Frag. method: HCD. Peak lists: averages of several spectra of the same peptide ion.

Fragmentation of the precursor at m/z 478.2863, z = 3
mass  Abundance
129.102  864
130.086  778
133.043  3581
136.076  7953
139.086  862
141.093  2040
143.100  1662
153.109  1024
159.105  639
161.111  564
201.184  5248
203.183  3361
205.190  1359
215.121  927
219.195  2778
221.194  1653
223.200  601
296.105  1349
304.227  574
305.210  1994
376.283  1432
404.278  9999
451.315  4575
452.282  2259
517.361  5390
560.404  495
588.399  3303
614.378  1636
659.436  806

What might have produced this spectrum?
[iTRAQ8plex]-VLAAC[Carbamidomethyl]YK[iTRAQ8plex], high

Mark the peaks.
y1 +K[iTRAQ8plex] = 451.315, y2 +Y = 614.378, b1 +[iTRAQ8plex]-V = 404.278, b2 +L = 517.361, b3 +A = 588.399, b4 +A = 659.436, a1 = 376.283, a3 = 560.404, immonium C(cam) = 133.043, immonium Y = 136.076, whole tag = 305.210

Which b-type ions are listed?
b1, b2, b3 and b4.

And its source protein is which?
Fructose-bisphosphate aldolase 4, cytosolic (FBA4, F4KGQ0), residues 238 to 244 (not unique: other genes encoding it, 2).